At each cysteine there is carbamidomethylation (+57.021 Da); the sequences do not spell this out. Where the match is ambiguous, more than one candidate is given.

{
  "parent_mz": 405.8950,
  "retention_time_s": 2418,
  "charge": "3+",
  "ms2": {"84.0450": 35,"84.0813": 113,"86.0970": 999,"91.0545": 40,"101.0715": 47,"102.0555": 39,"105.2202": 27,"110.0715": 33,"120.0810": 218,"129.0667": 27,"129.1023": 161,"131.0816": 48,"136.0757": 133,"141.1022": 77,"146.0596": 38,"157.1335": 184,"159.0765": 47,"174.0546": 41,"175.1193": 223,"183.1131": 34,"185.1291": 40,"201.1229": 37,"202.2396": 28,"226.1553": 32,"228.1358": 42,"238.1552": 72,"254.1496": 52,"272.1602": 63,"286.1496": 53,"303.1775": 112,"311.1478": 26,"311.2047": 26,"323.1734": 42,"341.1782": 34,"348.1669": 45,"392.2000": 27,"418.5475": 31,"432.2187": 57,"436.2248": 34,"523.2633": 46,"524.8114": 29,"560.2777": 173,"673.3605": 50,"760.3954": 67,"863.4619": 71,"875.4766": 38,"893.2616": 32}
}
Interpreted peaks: 175.12 is y1 | 303.18 is y2 | 432.22 is y3 | 560.28 is y5 | 673.36 is y6 | 760.40 is y7 | 185.13 is b2 | 272.16 is b3 | 286.15 is y2-NH3 | 254.15 is b3-H2O | 157.13 is a2 | 129.07 is int GA | 131.08 is int SA-CO | 159.08 is int SA | 183.11 is int LS-H2O | 201.12 is int LS | 84.05 is imm E-H2O | 86.10 is imm L/I | 101.07 is imm Q | 102.06 is imm E
Putative peptide: ALSALSLGAEQR (99%)
Modified residues: none; Chemical formula: C51H90N16O18; Matched intensity: 61%; Measured neutral mass: 1214.663 Da

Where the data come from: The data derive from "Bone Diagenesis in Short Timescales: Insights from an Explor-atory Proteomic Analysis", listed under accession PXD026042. The sample derives from Rattus rattus. Exploratory bottom-up proteomics of rat limb bones to see how post-mortem conditions affect bone protein decay over short forensic timescales. Whole carcasses and excised fleshed limbs were exposed on a plastic surface, and defleshed bones were buried in soil. Samples were retrieved at intervals over 28 weeks, with 0-week controls. Bone decalcified in 10% formic acid; the insoluble pellet was extracted with guanidine hydrochloride, buffer-exchanged, reduced, alkylated, trypsin-digested and C18-desalted; nanoLC-MS/MS on a Q Exactive Plus with a top-10 DDA method. Conditions of this sample: material: limb bone; extract: acid-insoluble guanidine hydrochloride extract. Cleaved with trypsin.